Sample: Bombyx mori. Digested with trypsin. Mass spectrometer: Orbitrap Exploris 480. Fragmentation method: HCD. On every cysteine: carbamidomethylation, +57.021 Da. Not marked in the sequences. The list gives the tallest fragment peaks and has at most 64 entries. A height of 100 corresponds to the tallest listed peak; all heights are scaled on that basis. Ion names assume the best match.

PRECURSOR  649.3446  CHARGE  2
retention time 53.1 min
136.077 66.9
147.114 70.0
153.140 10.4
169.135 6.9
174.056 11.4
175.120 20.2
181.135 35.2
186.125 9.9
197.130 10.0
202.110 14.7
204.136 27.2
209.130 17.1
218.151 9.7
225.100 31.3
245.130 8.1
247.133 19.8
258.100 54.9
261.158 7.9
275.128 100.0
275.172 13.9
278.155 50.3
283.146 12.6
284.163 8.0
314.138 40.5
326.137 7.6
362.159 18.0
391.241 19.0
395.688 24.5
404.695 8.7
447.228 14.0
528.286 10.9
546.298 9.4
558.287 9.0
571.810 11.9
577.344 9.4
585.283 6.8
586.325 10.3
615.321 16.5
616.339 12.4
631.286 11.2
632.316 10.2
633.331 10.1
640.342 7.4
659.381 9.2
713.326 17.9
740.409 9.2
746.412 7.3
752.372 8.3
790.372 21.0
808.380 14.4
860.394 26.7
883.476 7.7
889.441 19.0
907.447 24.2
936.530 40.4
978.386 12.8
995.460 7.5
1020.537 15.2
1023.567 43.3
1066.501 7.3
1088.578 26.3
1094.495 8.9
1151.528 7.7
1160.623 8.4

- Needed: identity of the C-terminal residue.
  Lysine, K.

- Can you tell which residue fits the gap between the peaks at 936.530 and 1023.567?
  Spacing 87.037 -> serine (S), residue mass 87.032.

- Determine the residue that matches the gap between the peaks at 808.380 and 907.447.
  A gap of 99.067 fits valine (V), residue mass 99.068.

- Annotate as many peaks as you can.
  136.077 (imm Y), 147.114 (y1), 169.135 (internal-PV-CO), 197.130 (internal-PV), 225.100 (internal-HS), 247.133 (a2), 275.128 (b2), 278.155 (y2), 284.163 (internal-SPV), 362.159 (b3), 391.241 (y3), 395.688 (b7-H2O(2+)), 404.695 (b7(2+)), 447.228 (internal-SPVY), 546.298 (internal-PVYSV), 558.287 (b5), 571.810 (y10-H2O(2+)), 577.344 (y5), 640.342 (p-H2O(2+)), 659.381 (internal-PVYSVI), 740.409 (y6), 790.372 (b7-H2O), 808.380 (b7), 889.441 (b8-H2O), 907.447 (b8), 936.530 (y8), 1020.537 (b9), 1023.567 (y9), 1160.623 (y10)

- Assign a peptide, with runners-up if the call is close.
  HHSPVYSVIMK
Conf.: 99%